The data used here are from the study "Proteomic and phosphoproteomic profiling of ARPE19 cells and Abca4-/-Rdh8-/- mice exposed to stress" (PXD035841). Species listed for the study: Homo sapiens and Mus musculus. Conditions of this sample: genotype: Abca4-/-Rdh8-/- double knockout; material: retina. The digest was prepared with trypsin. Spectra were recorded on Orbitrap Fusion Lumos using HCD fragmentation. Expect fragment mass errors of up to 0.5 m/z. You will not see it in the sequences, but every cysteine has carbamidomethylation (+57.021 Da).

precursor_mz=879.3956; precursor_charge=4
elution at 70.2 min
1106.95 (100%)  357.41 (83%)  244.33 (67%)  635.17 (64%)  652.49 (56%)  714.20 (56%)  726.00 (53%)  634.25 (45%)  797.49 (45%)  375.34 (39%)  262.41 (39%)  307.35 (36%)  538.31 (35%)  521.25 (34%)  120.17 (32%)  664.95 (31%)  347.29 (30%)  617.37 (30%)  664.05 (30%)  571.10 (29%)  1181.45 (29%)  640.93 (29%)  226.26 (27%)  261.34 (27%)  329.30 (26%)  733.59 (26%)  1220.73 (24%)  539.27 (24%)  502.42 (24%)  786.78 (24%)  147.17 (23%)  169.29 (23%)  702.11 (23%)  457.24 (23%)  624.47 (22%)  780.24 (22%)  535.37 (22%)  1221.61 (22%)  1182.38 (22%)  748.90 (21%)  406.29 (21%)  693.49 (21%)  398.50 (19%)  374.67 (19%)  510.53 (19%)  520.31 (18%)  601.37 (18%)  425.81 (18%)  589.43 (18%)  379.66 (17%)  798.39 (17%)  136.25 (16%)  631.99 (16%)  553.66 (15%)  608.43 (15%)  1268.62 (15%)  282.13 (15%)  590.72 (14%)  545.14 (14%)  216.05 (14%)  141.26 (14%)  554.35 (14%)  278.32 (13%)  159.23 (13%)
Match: AHCLSEVEHDTM[Oxidation]PADLPAIAADFVEDQEVCK with an M+1 precursor
Match confidence: 45%
Competing matches: AHCLSEVEHDTM[Oxidation]PADLPAIAADFVEDQ[Deamidated]EVCK (confidence 10%); something else (confidence 45%)
Neutral mass: 3513.553 Da (M+1 peak)
Peak identities (top candidate):
mz,ion
120.17,imm F
147.17,y1
307.35,y2
406.29,y3
535.37,y4
608.43,b16^3
702.11,b19^3
714.20,b12^2
726.00,b20^3
797.49,b7
798.39,b7 13C
1181.45,b22^2
1268.62,y10